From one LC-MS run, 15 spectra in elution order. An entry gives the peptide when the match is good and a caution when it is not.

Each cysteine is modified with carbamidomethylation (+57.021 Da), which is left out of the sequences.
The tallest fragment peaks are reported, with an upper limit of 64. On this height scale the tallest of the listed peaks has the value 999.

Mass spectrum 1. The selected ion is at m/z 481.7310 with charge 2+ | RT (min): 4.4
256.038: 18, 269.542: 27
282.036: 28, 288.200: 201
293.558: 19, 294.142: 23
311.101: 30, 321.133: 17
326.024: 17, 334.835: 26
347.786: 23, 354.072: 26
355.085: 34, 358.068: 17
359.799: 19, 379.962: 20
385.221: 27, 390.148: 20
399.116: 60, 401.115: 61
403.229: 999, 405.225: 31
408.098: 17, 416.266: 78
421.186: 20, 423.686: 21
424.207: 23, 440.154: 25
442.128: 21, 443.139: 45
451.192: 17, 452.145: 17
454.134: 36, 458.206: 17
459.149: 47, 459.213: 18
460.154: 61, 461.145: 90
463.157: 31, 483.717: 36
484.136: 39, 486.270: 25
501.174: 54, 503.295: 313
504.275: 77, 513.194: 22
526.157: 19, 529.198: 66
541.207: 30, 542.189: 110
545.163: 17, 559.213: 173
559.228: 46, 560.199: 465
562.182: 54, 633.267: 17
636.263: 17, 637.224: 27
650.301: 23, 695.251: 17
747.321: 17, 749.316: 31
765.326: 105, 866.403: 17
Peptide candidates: no peptide assigned

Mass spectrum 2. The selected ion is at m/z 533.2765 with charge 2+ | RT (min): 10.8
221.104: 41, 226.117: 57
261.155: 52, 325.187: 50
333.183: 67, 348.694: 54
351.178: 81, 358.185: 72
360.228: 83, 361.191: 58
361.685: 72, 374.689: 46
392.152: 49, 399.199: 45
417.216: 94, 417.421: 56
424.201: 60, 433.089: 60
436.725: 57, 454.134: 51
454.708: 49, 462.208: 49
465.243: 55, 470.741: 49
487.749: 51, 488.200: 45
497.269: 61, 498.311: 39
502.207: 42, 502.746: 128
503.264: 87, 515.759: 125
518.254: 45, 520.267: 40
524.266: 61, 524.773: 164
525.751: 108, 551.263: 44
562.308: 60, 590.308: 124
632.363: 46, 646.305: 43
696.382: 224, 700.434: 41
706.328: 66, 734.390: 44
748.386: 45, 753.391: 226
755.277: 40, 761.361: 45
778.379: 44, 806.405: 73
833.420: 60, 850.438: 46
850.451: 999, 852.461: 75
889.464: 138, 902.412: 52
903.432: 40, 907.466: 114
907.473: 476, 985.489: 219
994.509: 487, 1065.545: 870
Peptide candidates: not identified

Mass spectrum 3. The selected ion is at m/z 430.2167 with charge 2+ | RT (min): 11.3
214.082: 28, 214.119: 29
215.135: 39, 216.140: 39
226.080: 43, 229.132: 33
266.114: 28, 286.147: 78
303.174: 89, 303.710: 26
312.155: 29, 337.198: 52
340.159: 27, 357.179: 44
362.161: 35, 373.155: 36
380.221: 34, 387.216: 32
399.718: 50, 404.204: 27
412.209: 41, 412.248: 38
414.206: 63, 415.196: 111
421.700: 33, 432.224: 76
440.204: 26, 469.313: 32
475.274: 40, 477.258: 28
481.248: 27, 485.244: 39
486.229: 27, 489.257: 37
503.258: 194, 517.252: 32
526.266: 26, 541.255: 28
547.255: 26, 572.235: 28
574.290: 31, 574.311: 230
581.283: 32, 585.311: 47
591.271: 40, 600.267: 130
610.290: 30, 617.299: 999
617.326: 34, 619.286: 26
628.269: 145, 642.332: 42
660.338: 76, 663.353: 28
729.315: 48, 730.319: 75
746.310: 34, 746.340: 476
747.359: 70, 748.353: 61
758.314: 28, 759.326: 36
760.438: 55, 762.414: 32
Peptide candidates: unidentified

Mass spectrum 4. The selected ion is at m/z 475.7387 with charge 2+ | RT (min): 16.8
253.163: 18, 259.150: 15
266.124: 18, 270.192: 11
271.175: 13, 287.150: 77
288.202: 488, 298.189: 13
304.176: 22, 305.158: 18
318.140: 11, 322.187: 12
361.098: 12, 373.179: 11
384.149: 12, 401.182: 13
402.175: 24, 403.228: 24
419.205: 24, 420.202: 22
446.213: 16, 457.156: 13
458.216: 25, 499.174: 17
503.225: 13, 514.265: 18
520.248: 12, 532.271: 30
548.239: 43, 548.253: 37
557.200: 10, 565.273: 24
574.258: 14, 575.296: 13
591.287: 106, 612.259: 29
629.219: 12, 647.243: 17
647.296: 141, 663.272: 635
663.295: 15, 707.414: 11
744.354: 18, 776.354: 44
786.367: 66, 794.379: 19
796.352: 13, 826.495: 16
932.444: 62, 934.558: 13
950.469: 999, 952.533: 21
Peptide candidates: unassigned

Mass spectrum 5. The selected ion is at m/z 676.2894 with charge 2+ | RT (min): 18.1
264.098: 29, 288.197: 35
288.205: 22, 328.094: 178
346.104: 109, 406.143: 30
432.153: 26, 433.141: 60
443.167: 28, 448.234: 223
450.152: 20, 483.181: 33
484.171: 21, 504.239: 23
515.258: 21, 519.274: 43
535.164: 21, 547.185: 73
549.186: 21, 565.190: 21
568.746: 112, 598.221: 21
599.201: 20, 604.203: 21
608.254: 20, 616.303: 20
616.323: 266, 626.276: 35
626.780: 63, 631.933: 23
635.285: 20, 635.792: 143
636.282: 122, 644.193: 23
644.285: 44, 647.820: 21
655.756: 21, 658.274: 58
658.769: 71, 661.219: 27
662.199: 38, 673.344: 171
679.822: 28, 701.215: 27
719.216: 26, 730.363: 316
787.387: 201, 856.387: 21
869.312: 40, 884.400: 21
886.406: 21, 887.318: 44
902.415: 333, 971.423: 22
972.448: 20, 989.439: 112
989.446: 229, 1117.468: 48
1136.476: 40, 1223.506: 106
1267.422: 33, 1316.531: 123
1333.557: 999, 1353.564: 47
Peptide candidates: no confident match

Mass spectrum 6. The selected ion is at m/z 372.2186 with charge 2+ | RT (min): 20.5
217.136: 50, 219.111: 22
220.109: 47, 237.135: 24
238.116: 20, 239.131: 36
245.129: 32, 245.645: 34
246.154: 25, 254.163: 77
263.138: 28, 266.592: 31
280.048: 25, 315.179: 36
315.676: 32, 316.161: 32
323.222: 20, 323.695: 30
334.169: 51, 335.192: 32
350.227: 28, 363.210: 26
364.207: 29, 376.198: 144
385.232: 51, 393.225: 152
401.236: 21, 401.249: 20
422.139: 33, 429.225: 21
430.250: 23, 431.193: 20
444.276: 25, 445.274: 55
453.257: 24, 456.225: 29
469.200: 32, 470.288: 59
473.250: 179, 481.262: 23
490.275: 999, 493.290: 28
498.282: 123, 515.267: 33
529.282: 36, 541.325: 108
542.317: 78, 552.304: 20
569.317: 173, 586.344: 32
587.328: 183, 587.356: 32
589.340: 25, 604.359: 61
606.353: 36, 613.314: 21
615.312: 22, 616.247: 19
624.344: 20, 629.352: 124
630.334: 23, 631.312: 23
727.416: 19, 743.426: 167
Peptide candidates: unidentified

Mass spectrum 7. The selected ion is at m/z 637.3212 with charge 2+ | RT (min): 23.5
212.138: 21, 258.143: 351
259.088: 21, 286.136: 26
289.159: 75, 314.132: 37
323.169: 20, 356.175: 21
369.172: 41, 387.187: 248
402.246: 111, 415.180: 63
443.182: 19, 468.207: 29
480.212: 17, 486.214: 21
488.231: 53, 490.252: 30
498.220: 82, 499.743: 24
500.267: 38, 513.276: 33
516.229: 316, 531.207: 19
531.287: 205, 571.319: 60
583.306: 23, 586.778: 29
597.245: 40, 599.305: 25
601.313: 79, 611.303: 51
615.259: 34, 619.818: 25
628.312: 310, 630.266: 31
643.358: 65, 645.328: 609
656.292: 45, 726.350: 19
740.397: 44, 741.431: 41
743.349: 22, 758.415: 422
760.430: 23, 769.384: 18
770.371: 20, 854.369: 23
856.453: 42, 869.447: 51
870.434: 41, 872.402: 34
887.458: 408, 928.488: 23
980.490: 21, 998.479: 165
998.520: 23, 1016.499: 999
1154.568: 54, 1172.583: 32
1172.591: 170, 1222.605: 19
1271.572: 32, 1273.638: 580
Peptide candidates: not identified
Some peaks fit a peptide that may have been co-isolated: SADAADVAPAVER [z=2] - b6 531.207, y5 571.319, y7 741.431, y8 856.453, y10 998.520

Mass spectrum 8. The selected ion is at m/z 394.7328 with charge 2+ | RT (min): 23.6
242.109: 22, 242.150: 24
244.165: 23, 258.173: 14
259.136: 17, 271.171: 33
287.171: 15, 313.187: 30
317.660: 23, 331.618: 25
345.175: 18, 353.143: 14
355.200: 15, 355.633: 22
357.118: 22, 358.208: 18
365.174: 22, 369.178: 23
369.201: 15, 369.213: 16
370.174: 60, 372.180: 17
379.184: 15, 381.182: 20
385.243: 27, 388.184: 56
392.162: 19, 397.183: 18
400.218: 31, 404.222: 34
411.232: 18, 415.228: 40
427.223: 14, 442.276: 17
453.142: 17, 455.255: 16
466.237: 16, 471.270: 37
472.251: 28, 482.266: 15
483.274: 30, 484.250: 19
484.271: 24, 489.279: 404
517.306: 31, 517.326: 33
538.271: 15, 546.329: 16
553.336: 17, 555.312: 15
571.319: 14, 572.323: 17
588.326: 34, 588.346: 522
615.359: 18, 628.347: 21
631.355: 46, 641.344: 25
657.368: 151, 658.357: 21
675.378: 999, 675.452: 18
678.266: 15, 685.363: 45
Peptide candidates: no reliable match

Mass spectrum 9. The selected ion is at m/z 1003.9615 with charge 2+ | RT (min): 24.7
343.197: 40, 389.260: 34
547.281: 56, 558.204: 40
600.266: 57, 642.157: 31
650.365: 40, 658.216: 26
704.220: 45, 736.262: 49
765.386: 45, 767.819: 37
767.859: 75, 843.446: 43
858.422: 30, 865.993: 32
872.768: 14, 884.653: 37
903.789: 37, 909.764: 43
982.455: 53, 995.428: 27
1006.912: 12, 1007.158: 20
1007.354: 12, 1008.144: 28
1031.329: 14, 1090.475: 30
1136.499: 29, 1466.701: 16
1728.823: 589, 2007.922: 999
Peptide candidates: no confident match

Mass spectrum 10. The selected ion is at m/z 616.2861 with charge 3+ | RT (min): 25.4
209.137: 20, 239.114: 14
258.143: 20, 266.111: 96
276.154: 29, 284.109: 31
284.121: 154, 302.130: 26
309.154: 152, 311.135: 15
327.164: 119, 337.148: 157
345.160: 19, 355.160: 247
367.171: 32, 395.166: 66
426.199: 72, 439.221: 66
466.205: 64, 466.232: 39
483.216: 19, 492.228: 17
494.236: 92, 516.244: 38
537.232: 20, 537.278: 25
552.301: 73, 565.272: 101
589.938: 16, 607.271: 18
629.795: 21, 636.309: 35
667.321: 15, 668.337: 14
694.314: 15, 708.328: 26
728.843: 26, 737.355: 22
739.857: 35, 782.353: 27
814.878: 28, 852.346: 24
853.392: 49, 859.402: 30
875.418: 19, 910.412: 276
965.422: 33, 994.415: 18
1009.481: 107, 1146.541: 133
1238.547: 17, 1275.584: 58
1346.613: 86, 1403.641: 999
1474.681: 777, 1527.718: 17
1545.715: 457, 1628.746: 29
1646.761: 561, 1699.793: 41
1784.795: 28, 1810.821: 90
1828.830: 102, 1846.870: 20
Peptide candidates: unidentified

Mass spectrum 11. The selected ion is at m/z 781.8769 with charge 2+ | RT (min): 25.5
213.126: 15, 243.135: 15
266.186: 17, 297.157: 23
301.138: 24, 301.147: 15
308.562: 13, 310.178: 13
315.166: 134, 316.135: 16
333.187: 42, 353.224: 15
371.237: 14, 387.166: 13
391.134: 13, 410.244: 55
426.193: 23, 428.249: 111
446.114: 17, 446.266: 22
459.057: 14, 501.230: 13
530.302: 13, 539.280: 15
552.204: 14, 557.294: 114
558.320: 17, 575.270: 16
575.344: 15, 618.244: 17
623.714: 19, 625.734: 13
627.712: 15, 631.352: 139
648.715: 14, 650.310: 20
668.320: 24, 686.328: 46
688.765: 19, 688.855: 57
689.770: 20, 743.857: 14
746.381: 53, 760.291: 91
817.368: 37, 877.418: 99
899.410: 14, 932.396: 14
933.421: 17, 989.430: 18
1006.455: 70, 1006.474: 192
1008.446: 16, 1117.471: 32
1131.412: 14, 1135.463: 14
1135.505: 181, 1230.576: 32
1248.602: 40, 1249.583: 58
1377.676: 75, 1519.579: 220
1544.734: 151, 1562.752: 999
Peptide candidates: none found

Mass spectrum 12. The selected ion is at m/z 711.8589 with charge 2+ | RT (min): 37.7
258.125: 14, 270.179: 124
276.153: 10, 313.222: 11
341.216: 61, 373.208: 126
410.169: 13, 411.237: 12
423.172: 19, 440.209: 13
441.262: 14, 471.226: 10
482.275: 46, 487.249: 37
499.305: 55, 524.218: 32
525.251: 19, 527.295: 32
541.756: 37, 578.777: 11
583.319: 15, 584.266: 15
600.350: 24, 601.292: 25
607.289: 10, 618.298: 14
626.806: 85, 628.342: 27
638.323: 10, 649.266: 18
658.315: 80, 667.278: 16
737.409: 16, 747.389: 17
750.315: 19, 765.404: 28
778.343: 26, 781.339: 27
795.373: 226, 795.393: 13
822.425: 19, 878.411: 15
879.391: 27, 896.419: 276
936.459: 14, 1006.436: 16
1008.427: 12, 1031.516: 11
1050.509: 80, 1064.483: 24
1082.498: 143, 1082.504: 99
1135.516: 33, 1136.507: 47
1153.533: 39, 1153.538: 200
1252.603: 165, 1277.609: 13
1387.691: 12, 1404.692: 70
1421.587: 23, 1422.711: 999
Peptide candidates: no peptide assigned

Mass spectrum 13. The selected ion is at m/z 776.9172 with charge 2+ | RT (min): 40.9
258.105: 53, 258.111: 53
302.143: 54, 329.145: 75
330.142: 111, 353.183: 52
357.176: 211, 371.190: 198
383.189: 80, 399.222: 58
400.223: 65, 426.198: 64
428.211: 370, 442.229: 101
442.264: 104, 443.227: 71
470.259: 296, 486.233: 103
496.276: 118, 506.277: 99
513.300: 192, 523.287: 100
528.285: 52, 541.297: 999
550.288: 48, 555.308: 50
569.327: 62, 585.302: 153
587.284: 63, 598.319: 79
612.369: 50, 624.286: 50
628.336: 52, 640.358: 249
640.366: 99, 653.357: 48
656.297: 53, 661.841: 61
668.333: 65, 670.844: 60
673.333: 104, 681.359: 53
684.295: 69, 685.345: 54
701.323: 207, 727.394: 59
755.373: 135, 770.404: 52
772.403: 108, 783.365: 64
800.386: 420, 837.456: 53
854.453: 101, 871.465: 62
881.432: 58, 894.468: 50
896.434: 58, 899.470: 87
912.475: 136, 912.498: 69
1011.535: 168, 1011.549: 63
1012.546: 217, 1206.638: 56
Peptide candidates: no reliable match

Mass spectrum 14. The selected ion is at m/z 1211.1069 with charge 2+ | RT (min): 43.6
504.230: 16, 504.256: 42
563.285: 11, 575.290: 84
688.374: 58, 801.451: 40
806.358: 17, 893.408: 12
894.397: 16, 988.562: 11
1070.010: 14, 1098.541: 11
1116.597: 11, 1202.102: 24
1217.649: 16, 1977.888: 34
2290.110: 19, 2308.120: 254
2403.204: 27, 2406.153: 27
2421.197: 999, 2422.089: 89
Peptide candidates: no reliable match

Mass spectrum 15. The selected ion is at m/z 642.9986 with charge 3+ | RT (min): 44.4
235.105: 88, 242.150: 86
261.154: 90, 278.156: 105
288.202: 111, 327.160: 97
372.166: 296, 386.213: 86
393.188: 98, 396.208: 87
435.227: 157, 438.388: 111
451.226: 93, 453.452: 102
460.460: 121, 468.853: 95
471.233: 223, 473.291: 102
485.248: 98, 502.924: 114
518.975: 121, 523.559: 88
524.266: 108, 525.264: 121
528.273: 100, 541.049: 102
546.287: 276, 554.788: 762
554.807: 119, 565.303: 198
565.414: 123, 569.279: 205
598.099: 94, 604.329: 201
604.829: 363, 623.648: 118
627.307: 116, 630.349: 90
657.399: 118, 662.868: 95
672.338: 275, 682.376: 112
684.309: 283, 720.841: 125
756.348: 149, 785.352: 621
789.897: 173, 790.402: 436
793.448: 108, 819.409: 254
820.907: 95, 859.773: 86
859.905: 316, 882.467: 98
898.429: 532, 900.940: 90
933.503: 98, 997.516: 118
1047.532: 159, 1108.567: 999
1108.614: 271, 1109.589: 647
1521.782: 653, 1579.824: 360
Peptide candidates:
1. SFLGWQVPILTDEAHGR at M+1 - 90%
Explained peaks:
| m/z | ion |
|---|---|
| 235.105 | b2 |
| 372.166 | int GWQ |
| 393.188 | y7++ |
| 471.233 | int GWQV |
| 485.248 | int LGWQ |
| 546.287 | y10-NH3++ |
| 554.788 | y10++ |
| 569.279 | y5 |
| 604.329 | y11++ |
| 604.829 | y11++ isotope |
| 684.309 | y6 |
| 785.352 | y7 |
| 789.897 | y14++ |
| 790.402 | y14++ isotope |
| 898.429 | y8 |
| 1108.567 | y10 |
| 1521.782 | y13 |

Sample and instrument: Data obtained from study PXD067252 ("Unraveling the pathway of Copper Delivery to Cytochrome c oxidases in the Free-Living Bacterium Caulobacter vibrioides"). This sample is of Caulobacter vibrioides NA1000 origin. Recorded for this sample: strain: NA1000; material: whole cells. The protease here was trypsin. These spectra were measured on timsTOF Pro.